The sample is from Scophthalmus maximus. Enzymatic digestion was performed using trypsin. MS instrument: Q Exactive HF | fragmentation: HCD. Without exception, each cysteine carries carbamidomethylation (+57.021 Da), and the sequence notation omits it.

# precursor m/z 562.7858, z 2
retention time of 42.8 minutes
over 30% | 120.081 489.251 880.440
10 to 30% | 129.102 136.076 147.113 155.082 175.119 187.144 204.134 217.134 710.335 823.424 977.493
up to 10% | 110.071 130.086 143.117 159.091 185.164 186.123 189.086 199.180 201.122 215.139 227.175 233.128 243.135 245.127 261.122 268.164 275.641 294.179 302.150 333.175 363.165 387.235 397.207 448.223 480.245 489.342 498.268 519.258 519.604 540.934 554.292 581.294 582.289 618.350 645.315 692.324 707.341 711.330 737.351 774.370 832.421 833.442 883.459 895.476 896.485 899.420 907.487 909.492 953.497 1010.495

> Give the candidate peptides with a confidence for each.
FPGIETFEGK (prob. 99%)

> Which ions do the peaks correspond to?
- 147.113: y1 +K
- 204.134: y2 +G
- 333.175: y3 +E
- 480.245: y4 +F
- 581.294: y5 +T
- 710.335: y6 +E
- 823.424: y7 +I
- 880.440: y8 +G
- 977.493: y9 +P
- 489.251: y9^2
- 245.127: b2 +FP
- 302.150: b3 +G
- 129.102: y1-18
- 130.086: y1-17
- 186.123: y2-18
- 692.324: y6-18
- 217.134: a2
- 155.082: PG internal
- 215.139: IE-28 internal
- 243.135: IE internal
- 268.164: PGI internal
- 397.207: PGIE internal
- 120.081: imm. F

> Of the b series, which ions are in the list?
b2 and b3.

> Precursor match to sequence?
Calculation gives m/z 562.7848, hence an error of +1.8 ppm.

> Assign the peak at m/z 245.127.
The peak at m/z 245.127 is the ion b2, which here means the first 2 residues (FP), charge 1+.